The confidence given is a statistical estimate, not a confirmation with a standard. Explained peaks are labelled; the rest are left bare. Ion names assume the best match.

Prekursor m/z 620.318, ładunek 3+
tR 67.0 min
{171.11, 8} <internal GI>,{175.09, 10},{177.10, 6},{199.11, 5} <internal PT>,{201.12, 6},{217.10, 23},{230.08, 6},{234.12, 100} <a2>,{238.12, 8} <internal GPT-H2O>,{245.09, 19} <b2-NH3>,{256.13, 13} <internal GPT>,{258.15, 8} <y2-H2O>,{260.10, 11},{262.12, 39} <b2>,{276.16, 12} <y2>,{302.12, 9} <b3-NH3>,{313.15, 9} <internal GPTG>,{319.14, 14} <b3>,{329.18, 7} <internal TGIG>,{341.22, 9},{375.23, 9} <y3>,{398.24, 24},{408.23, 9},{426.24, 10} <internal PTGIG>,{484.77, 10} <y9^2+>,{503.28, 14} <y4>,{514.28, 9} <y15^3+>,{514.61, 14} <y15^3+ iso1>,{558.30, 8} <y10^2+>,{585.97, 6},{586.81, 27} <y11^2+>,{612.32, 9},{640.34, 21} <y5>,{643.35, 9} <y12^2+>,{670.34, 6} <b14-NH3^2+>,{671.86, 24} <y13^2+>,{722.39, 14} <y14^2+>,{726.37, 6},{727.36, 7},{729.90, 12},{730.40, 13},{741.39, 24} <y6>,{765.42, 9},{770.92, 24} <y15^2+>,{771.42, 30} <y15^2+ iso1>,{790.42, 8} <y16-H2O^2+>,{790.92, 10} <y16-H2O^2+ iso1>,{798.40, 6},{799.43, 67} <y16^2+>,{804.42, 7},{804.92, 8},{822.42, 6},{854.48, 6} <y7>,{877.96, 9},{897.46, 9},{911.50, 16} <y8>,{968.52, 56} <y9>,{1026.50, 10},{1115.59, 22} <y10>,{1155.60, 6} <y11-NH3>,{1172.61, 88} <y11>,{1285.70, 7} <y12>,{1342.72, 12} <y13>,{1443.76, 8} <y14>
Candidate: NFGPTGIGFGGLTHQVEK [firm]
From protein: Cysteine and glycine rich protein 3 (CSRP3, F6Q6A7)
Neutral mass: 1857.932 Da
Order not fixed by the main ion series: N1-F2, E17-K18

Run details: The sample was sourced from Sus scrofa. Sample conditions: material: vocal fold; treatment: decellularized. The digestion used trypsin. Instrument for these spectra: Orbitrap Fusion.